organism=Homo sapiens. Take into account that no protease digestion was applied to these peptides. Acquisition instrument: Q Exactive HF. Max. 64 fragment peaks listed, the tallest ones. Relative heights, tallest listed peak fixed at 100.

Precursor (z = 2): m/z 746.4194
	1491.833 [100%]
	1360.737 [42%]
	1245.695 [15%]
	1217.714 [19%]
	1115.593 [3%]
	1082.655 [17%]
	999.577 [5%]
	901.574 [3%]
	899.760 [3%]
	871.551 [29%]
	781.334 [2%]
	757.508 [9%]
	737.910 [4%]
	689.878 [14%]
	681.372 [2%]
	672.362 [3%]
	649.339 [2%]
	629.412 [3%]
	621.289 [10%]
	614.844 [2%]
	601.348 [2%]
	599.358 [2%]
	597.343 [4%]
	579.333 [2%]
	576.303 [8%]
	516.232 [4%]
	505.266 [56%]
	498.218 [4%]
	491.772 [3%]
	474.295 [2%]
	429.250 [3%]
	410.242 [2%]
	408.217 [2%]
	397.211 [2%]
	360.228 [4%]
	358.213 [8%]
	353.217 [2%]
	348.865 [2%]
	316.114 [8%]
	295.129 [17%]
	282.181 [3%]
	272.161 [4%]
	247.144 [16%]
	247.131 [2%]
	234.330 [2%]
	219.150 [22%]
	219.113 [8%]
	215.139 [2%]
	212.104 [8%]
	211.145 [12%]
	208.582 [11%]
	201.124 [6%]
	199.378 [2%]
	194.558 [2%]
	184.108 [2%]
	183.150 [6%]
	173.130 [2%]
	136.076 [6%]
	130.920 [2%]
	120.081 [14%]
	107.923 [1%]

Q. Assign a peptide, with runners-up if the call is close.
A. FVILRKNPNYDL
How sure: 99%

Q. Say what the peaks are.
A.
247.131	y2
621.289	y5
247.144	b2
360.228	b3
629.412	b5
757.508	b6
871.551	b7
1082.655	b9
1360.737	b11
1115.593	y9-NH3
614.844	b10-NH3++
672.362	b11-NH3++
219.150	a2
737.910	precursor-NH3++
1491.833	precursor
120.081	Imm-F
136.076	Imm-Y

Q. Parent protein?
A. 26S proteasome non-ATPase regulatory subunit 2 (PSMD2, Q13200), residues 897 to 908.

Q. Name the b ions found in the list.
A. b2, b3, b5, b6, b7, b9 and b11.

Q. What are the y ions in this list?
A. y2 and y5.

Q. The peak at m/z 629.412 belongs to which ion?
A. The ion b5 gives the peak at m/z 629.412; it corresponds to the first 5 residues (FVILR), charge 1+.